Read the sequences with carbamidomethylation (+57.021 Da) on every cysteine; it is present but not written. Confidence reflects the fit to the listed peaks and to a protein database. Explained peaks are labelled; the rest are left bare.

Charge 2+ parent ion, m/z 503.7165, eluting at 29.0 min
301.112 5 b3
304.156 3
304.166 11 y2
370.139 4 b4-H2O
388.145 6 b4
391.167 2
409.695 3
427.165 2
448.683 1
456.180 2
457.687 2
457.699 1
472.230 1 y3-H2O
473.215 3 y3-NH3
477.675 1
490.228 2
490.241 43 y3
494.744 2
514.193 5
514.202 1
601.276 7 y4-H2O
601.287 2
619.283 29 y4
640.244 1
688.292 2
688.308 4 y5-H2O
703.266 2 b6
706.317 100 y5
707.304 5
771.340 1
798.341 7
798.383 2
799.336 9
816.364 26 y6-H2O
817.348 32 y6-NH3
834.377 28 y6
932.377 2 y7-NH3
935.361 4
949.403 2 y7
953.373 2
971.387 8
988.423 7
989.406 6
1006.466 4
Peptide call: GDQSEWER
Match probability: 0.99
Not ruled out: n/a
Modified residues: none; Calculated monoisotopic mass: 1005.4152 Da; Share of listed intensity explained: 78%; Observed mass: 1005.418 Da

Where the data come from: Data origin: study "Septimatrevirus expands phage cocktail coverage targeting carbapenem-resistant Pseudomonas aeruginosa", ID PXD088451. Proteins were digested with trypsin. Instrument used: timsTOF HT.